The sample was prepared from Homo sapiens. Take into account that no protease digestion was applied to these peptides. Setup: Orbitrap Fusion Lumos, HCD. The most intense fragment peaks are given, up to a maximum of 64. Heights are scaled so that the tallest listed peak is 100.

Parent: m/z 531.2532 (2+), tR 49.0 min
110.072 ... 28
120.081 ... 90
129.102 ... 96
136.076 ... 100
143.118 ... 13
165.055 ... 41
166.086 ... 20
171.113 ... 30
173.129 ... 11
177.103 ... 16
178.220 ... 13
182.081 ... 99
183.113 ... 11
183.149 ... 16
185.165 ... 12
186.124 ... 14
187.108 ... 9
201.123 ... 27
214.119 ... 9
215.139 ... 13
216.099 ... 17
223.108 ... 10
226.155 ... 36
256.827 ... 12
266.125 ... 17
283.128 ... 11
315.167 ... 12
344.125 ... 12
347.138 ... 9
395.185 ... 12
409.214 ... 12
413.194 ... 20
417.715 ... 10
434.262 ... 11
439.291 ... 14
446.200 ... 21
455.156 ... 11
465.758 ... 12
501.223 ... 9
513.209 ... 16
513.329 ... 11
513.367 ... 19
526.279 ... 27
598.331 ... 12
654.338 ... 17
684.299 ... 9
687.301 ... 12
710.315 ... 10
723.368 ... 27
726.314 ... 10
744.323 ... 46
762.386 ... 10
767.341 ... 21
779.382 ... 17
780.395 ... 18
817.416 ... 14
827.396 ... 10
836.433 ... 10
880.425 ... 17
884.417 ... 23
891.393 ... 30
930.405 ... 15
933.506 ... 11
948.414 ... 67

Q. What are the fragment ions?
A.
y1 +Y 182.08
y2 +T 283.13
y5 +KM[+15.9949]E 687.30
y6 +G 744.32
y7 +F 891.39
y7^2 446.20
y8 +G 948.41
b2 +IG 171.11
b7 779.38
b8 +T 880.43
y6-H2O 726.31
y7-CH4SO 827.40
y8-CH4SO 884.42
y8-H2O 930.41
a2 143.12
internal GK 186.12
imm(F) 120.08
imm(Y) 136.08

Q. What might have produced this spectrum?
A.
  IGFGKM[+15.9949]ETY - 0.99

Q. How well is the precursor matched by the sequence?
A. Calculated m/z: 531.2522; error: +1.8 ppm.